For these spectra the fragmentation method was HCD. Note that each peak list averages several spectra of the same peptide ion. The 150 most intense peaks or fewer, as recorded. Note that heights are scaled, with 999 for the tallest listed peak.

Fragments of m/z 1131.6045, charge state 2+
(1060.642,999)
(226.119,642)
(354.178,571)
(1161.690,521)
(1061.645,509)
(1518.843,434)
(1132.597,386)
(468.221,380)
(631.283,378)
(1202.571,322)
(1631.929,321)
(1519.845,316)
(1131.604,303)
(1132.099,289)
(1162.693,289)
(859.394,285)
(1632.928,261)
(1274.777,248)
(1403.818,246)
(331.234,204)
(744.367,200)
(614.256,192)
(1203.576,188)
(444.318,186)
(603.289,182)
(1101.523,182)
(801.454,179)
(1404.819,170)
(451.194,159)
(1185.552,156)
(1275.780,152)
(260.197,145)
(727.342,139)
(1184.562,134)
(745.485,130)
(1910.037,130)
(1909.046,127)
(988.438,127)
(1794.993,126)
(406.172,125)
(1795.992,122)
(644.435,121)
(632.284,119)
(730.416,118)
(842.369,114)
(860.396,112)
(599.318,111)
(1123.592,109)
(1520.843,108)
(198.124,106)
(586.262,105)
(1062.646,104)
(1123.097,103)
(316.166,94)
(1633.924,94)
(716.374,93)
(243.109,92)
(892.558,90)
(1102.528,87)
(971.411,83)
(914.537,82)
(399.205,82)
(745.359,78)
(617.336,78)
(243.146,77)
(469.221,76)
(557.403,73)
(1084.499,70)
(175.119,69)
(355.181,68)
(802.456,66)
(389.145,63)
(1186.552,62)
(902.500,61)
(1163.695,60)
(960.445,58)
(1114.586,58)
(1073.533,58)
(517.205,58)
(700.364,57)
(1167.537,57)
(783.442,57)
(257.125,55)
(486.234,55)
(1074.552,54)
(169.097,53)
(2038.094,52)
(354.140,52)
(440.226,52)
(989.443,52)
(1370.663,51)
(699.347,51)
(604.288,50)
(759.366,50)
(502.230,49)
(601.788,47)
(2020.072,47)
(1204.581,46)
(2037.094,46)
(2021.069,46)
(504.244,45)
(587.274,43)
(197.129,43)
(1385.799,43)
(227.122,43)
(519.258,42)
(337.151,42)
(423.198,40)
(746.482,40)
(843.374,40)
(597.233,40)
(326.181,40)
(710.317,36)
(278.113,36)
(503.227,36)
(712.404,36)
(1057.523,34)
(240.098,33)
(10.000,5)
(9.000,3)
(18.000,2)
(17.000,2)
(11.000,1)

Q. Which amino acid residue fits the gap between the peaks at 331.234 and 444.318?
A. Gap 113.084: leucine or isoleucine (L/I), residue mass 113.084.

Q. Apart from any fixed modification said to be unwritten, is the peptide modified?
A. None to report.

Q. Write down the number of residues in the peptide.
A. It contains 20 residues.

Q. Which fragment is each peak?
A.
m/z 260.197: y_2
m/z 331.234: y_3
m/z 444.318: y_4
m/z 557.403: y_5
m/z 644.435: y_6
m/z 745.485: y_7
m/z 892.558: y_8
m/z 1060.642: y_10
m/z 1161.690: y_11
m/z 1274.777: y_12
m/z 1403.818: y_13
m/z 1518.843: y_14
m/z 1631.929: y_15
m/z 1794.993: y_16
m/z 1909.046: y_17
m/z 2037.094: y_18
m/z 226.119: b_2
m/z 354.178: b_3
m/z 468.221: b_4
m/z 631.283: b_5
m/z 744.367: b_6
m/z 859.394: b_7
m/z 988.438: b_8
m/z 1101.523: b_9
m/z 1202.571: b_10
m/z 1370.663: b_12
m/z 1385.799: y_13-H2O
m/z 2020.072: y_18-NH3
m/z 337.151: b_3-NH3
m/z 451.194: b_4-NH3
m/z 614.256: b_5-NH3
m/z 727.342: b_6-NH3
m/z 842.369: b_7-NH3
m/z 971.411: b_8-NH3
m/z 1084.499: b_9-NH3
m/z 1184.562: b_10-H2O
m/z 1185.552: b_10-NH3
m/z 198.124: a_2
m/z 326.181: a_3
m/z 440.226: a_4
m/z 603.289: a_5
m/z 716.374: a_6
m/z 960.445: a_8
m/z 1073.533: a_9
m/z 1123.097: precursor-NH3^2
m/z 1131.604: precursor^2
m/z 169.097: int. PA
m/z 243.109: int. QN
m/z 257.125: int. QQ
m/z 278.113: int. NY
m/z 316.166: int. PAF
m/z 406.172: int. QNY
m/z 504.244: int. PAFTS
m/z 519.258: int. QNYL
m/z 617.336: int. PAFTSL
m/z 227.122: b_2 iso1
m/z 355.181: b_3 iso1
m/z 469.221: b_4 iso1
m/z 604.288: a_5 iso1
m/z 632.284: b_5 iso1
m/z 745.359: b_6 iso1
m/z 746.482: y_7 iso1
m/z 843.374: b_7-NH3 iso1
m/z 860.396: b_7 iso1
m/z 989.443: b_8 iso1
m/z 1061.645: y_10 iso1
m/z 1062.646: y_10 iso2
m/z 1074.552: a_9 iso1
m/z 1102.528: b_9 iso1
m/z 1123.592: precursor-NH3^2 iso1
m/z 1132.099: precursor^2 iso1
m/z 1132.597: precursor^2 iso2
m/z 1162.693: y_11 iso1
m/z 1163.695: y_11 iso2
m/z 1186.552: b_10-NH3 iso1
m/z 1203.576: b_10 iso1
m/z 1204.581: b_10 iso2
m/z 1275.780: y_12 iso1
m/z 1404.819: y_13 iso1
m/z 1519.845: y_14 iso1
m/z 1520.843: y_14 iso2
m/z 1632.928: y_15 iso1
m/z 1633.924: y_15 iso2
m/z 1795.992: y_16 iso1
m/z 1910.037: y_17 iso1
m/z 2021.069: y_18-NH3 iso1
m/z 2038.094: y_18 iso1

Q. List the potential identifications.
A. PQQNYLDELTPAFTSLLAIK [0.99]

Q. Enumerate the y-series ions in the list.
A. y2, y3, y4, y5, y6, y7, y8, y10, y11, y12, y13, y14, y15, y16, y17 and y18.

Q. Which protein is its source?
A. NAD-dependent dihydropyrimidine dehydrogenase subunit PreT (preT, P76440), residues 2 to 21.